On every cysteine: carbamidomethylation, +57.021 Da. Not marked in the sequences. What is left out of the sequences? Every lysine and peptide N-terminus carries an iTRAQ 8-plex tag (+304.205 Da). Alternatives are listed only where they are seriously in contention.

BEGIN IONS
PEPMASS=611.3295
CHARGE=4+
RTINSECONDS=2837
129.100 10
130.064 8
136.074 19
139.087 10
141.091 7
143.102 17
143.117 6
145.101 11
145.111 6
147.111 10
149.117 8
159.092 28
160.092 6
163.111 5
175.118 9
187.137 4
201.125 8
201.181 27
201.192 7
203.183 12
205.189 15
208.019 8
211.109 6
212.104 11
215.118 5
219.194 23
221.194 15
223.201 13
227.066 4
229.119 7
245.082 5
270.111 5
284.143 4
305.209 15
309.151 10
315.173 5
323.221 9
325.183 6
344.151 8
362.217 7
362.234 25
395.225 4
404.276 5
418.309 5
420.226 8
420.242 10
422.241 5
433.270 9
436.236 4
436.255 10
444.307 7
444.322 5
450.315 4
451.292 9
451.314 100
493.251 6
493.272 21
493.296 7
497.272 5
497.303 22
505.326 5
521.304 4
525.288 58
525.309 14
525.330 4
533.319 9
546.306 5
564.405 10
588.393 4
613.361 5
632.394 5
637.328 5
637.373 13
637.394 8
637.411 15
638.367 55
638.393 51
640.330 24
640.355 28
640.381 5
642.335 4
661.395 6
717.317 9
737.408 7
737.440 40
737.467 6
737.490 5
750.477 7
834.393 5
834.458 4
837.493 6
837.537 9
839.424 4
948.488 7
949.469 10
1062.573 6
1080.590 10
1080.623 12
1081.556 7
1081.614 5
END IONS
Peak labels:
  451.314 y1+
  564.405 y2+
  1080.590 y7+
  436.255 b1+
  493.272 b2+
  640.355 b3+
  737.408 b4+
  834.458 b5+
  948.488 b6+
  1062.573 y7-H2O+
Possible peptides:
1. MGFPPNIVDSAAENMIK (99%)
Mods: only the fixed ones
Theoretical neutral mass: 2441.2908 Da
Precursor error: -0.8 ppm
Backbone bonds with an ion: 9 of 16
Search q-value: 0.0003
Order not fixed by the main ion series: I7-S10, A11-M15

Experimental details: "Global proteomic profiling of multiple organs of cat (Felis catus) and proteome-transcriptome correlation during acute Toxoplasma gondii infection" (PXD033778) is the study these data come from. The specimen is from Felis catus. The sample: time: 7 days post-infection. The digest was prepared with trypsin. Measured on TripleTOF 5600.